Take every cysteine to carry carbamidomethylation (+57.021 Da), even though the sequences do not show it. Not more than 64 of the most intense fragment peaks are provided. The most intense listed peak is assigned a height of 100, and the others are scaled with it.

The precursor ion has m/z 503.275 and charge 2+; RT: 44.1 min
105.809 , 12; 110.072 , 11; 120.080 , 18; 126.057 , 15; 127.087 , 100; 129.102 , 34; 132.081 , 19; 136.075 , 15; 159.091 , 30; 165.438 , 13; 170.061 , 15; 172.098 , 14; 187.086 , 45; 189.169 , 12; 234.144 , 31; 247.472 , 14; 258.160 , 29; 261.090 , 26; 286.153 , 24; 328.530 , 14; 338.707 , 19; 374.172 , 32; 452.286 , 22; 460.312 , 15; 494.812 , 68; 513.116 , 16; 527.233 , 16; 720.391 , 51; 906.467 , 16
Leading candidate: VWMELLSK [secure]
Mods: none
Molecular formula: C47H76N10O12S
Intensity explained: 35%
From protein: TATA-binding protein-associated factor 172 (BTAF1, O14981)
Precursor neutral mass: 1004.535 Da
Residues whose order the peaks leave open: M3-E4, S7-K8
Annotated peaks:
  234.144 y2
  460.312 y4
  720.391 y6
  906.467 y7
  286.153 b2
  129.102 y1-H2O
  258.160 a2
  374.172 internal MEL
  159.091 imm W

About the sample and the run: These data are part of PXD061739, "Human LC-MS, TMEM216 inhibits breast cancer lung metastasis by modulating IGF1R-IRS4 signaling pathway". Species of origin: Homo sapiens. Sample conditions: strain: 293FT; material: cells; genotype: Flag-TMEM216 expression; treatment: Flag pull-down, bait TMEM216; extract: anti-Flag affinity eluate, SDS-PAGE gel band. Digestion was done with trypsin. Fragmentation by HCD; spectra measured on Q Exactive.